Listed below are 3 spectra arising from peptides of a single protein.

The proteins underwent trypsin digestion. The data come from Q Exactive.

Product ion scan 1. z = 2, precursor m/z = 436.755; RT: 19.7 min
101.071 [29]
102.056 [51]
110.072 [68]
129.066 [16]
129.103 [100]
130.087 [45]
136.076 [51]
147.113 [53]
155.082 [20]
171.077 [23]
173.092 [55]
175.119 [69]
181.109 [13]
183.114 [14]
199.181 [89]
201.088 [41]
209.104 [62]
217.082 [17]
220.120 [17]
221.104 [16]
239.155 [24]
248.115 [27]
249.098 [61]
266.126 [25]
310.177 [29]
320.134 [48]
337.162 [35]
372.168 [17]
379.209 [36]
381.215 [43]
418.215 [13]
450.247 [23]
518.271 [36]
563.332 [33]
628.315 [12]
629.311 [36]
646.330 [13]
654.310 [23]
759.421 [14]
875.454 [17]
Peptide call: LLQHAYK
Reliability: high
Close rivals: -
Identified fragments:
101.071 [29] (Q immonium)
102.056 [51] (none)
110.072 [68] (H immonium)
129.066 [16] (none)
129.103 [100] (y1-H2O)
130.087 [45] (y1-NH3)
136.076 [51] (Y immonium)
147.113 [53] (y1)
155.082 [20] (none)
171.077 [23] (none)
173.092 [55] (none)
175.119 [69] (none)
181.109 [13] (none)
183.114 [14] (none)
199.181 [89] (a2)
201.088 [41] (none)
209.104 [62] (none)
217.082 [17] (none)
220.120 [17] (none)
221.104 [16] (none)
239.155 [24] (none)
248.115 [27] (none)
249.098 [61] (none)
266.126 [25] (none)
310.177 [29] (y2)
320.134 [48] (none)
337.162 [35] (internal QHA)
372.168 [17] (internal HAY)
379.209 [36] (internal LQH)
381.215 [43] (y3)
418.215 [13] (none)
450.247 [23] (internal LQHA)
518.271 [36] (y4)
563.332 [33] (b5)
628.315 [12] (none)
629.311 [36] (y5-NH3)
646.330 [13] (y5)
654.310 [23] (none)
759.421 [14] (y6)
875.454 [17] (none)

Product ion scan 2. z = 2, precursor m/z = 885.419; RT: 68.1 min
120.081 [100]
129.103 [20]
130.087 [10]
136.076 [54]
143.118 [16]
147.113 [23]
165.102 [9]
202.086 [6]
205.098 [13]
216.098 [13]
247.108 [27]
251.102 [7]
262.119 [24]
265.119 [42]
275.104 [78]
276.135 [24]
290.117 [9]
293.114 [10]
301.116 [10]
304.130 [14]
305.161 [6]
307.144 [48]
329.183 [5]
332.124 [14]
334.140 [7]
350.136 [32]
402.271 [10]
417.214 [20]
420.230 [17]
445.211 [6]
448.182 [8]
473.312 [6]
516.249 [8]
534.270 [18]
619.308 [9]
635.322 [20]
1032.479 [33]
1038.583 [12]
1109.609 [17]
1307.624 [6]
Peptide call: EYGLFQFSYTNLC[+57.0215]K
Reliability: high
Close rivals: -
Identified fragments:
120.081 [100] (F immonium)
129.103 [20] (y1-H2O)
130.087 [10] (y1-NH3)
136.076 [54] (Y immonium)
143.118 [16] (none)
147.113 [23] (y1)
165.102 [9] (none)
202.086 [6] (none)
205.098 [13] (none)
216.098 [13] (internal TN)
247.108 [27] (none)
251.102 [7] (internal SY)
262.119 [24] (none)
265.119 [42] (a2)
275.104 [78] (b2-H2O)
276.135 [24] (internal FQ)
290.117 [9] (y2-NH3)
293.114 [10] (b2)
301.116 [10] (none)
304.130 [14] (none)
305.161 [6] (none)
307.144 [48] (y2)
329.183 [5] (internal TNL)
332.124 [14] (b3-H2O)
334.140 [7] (none)
350.136 [32] (b3)
402.271 [10] (none)
417.214 [20] (none)
420.230 [17] (y3)
445.211 [6] (b4-H2O)
448.182 [8] (none)
473.312 [6] (none)
516.249 [8] (none)
534.270 [18] (y4)
619.308 [9] (none)
635.322 [20] (y5)
1032.479 [33] (y8)
1038.583 [12] (none)
1109.609 [17] (none)
1307.624 [6] (y10)

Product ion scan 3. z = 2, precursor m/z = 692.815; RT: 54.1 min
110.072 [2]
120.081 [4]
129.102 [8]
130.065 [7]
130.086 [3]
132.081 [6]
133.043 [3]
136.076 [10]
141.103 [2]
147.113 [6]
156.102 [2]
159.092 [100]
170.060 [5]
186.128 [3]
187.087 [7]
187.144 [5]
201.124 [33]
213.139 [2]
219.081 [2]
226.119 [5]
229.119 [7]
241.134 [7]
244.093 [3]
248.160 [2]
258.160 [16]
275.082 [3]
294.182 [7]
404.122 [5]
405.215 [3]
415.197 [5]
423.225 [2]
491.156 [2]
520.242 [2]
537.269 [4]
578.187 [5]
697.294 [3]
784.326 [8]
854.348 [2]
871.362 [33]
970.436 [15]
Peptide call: DIWVSSC[+57.0215]NEFK
Reliability: high
Close rivals: -
Identified fragments:
110.072 [2] (none)
120.081 [4] (F immonium)
129.102 [8] (y1-H2O)
130.065 [7] (none)
130.086 [3] (y1-NH3)
132.081 [6] (none)
133.043 [3] (C(cam) immonium)
136.076 [10] (none)
141.103 [2] (none)
147.113 [6] (y1)
156.102 [2] (none)
159.092 [100] (W immonium)
170.060 [5] (none)
186.128 [3] (none)
187.087 [7] (none)
187.144 [5] (none)
201.124 [33] (a2)
213.139 [2] (none)
219.081 [2] (none)
226.119 [5] (none)
229.119 [7] (b2)
241.134 [7] (none)
244.093 [3] (internal NE)
248.160 [2] (none)
258.160 [16] (none)
275.082 [3] (internal C[+57.0215]N)
294.182 [7] (y2)
404.122 [5] (internal C[+57.0215]NE)
405.215 [3] (y3-H2O)
415.197 [5] (b3)
423.225 [2] (y3)
491.156 [2] (internal SC[+57.0215]NE)
520.242 [2] (y4-NH3)
537.269 [4] (y4)
578.187 [5] (none)
697.294 [3] (y5)
784.326 [8] (y6)
854.348 [2] (none)
871.362 [33] (y7)
970.436 [15] (y8)

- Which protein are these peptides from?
  NYN domain-containing protein (FUT82_03675, A0A0B7GZI4, Treponema phagedenis).

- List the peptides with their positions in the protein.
  DIWVSSCNEFK (125-135), LLQHAYK (161-167), EYGLFQFSYTNLCK (260-273).

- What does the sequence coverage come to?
  Together they cover 32 out of 323 residues (10%).